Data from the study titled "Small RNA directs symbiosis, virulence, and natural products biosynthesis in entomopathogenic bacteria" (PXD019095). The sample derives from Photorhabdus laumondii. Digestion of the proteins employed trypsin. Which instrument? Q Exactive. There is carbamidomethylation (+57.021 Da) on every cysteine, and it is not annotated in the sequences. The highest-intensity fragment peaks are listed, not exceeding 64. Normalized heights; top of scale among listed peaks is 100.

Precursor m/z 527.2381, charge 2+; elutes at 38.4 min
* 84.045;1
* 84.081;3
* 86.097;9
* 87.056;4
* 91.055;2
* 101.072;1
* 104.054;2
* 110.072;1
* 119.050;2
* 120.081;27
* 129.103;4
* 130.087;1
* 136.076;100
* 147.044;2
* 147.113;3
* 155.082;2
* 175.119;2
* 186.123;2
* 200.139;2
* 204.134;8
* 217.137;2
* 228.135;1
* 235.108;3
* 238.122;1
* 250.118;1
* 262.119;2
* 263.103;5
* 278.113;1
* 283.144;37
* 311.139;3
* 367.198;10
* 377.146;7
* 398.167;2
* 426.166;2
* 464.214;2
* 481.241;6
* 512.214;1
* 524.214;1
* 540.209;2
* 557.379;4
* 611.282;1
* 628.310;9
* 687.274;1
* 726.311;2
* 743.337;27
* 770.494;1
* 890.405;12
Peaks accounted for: immonium K-NH3 at 84.081; immonium N at 87.056; immonium F at 120.081; y1-H2O at 129.103; y1-NH3 at 130.087; immonium Y at 136.076; y1 at 147.113; y2-H2O at 186.123; y2 at 204.134; int(FD-CO) at 235.108; int(NY-CO) at 250.118; int(FN) at 262.119; int(FD) at 263.103; int(NY) at 278.113; a2 at 283.144; b2 at 311.139; y3 at 367.198; int(DFN) at 377.146; a3 at 398.167; b3 at 426.166; y4-NH3 at 464.214; y4 at 481.241; int(FDFN) at 524.214; int(DFNY) at 540.209; y5-NH3 at 611.282; y5 at 628.310; b5 at 687.274; y6-NH3 at 726.311; y6 at 743.337; y7 at 890.405
Rank 1: YFDFNYGK [0.99]
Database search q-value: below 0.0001
Measured neutral mass: 1052.462 Da
Order not fixed by the main ion series: none